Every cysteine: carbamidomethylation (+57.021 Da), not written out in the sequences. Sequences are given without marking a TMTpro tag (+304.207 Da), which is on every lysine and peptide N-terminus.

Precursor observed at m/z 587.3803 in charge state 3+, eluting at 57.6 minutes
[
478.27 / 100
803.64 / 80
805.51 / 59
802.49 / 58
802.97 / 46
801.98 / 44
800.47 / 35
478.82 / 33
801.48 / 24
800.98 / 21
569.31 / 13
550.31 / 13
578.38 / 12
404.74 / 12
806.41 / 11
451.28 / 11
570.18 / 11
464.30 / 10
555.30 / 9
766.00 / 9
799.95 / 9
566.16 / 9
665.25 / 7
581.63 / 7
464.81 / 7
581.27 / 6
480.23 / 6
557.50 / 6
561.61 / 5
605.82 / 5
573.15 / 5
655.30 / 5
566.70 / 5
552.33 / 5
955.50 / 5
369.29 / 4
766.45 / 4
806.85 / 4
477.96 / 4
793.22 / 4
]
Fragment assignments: 369.29 is b1^2; 404.74 is b2^2; 451.28 is y1; 478.27 is b3^2; 550.31 is y2; 555.30 is b5^2; 581.63 is prec-H2O^3; 605.82 is b6^2; 655.30 is b7^2; 805.51 is y5; 806.41 is y5 13C; 955.50 is b3
Call: KAFPGTVK (0.99)
Modified residues: only the fixed ones
Calculated monoisotopic mass: 1759.1178 Da
Precursor mass error: +0.7 ppm
Cleavages seen: 6 of 7
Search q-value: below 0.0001
Precursor neutral mass: 1759.119 Da
Residues whose order the peaks leave open: P4-G5

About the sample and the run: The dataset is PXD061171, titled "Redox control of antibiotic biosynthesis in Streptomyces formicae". Source organism: Streptomyces formicae. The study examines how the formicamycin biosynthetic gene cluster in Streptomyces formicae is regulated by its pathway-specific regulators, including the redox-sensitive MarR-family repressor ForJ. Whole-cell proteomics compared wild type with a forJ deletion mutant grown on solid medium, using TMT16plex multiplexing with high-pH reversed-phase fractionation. Experimental condition: material: whole-cell biomass; medium: SFM agar; time: 5 days growth. Proteins were subjected to digestion with trypsin. MS/MS on Orbitrap Eclipse, fragmentation by CID. The fragment scans are low resolution (about ±0.5 m/z).